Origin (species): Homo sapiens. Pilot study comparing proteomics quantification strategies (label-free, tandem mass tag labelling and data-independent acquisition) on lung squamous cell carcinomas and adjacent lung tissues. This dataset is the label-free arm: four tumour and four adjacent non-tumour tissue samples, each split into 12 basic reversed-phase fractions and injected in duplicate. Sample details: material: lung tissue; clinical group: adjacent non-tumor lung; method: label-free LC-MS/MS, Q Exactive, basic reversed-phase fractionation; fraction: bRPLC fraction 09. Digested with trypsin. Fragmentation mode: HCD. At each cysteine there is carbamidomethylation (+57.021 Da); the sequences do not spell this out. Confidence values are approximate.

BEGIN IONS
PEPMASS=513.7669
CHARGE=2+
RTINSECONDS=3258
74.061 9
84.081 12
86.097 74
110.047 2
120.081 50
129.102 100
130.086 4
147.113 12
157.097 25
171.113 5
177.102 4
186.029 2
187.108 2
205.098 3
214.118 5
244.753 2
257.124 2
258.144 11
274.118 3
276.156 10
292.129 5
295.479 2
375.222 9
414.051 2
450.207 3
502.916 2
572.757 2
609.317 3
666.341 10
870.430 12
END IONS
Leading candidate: [+43.0058]-IGFGSFVEK [medium, 80%] / [+43.0058]-LGFGSFVEK [very low, 20%]
These differ only by I and L, which have the same mass.
Measured neutral mass: 1025.519 Da
Ion assignments, taking the likeliest candidate: 129.102 a1, 86.097 L/I immonium, 120.081 F immonium, 157.097 b1, 84.081 K-NH3 immonium, 147.113 y1, 870.430 y8, 258.144 y2-H2O, 666.341 y6, 276.156 y2, 375.222 y3, 214.118 b2, 292.129 internal-FGS, 130.086 y1-NH3, 177.102 internal-GF-CO, 274.118 internal-FGS-H2O, 609.317 y5, 205.098 internal-GF